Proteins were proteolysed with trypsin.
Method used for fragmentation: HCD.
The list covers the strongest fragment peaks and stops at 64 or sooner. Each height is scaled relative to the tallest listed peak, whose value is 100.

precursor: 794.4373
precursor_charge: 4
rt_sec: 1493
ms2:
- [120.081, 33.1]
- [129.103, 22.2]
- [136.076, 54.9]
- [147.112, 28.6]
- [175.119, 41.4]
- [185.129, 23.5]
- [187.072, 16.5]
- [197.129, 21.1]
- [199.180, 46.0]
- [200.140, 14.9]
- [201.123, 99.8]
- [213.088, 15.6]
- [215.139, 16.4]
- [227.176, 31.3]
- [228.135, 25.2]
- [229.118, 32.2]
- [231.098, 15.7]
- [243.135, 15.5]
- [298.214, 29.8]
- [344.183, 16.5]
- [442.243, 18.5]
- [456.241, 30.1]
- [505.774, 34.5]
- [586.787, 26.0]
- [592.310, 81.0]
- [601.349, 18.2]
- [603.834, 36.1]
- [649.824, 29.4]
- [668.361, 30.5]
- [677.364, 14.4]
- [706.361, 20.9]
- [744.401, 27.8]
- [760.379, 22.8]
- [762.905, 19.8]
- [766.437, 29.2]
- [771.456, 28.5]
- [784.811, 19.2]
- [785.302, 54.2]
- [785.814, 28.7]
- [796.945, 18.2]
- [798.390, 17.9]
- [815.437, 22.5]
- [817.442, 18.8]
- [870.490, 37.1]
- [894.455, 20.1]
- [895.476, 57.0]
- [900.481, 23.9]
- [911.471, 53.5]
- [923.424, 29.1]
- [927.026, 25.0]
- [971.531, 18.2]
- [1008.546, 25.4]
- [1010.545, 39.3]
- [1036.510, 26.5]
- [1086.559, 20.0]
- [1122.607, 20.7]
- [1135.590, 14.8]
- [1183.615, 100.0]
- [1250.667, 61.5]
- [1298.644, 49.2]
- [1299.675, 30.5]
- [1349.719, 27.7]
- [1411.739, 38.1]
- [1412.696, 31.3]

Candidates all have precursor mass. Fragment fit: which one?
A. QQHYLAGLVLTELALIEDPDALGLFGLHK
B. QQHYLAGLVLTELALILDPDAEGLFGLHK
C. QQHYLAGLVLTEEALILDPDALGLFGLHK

B; QQHYLAGLVLTELALILDPDAEGLFGLHK. b and y ions with a match: 13 for A, 20 for B and 10 for C.

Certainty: high
Assignments: immonium F (120.081), y1-H2O (129.103), immonium Y (136.076), y1 (147.112), int. LA (185.129), int. DA (187.072), int. LT-H2O (197.129), int. LI-CO (199.180), y5+++ (201.123), int. DP (213.088), int. LT (215.139), int. LI (227.176), int. LD (229.118), int. TE (231.098), int. EL (243.135), int. LAL (298.214), int. LTE (344.183), y8-NH3++ (442.243), b8++ (456.241), b9++ (505.774), y11++ (592.310), y5 (601.349), b11-H2O++ (603.834), y12++ (649.824), b12-H2O++ (668.361), b12++ (677.364), y13++ (706.361), y14++ (762.905), y7 (771.456), b7 (798.390), b15-NH3++ (817.442), b8-NH3 (894.455), y8 (900.481), b8 (911.471), y9 (971.531), b9 (1010.545), y10 (1086.559), y11 (1183.615), y12 (1298.644), y13 (1411.739)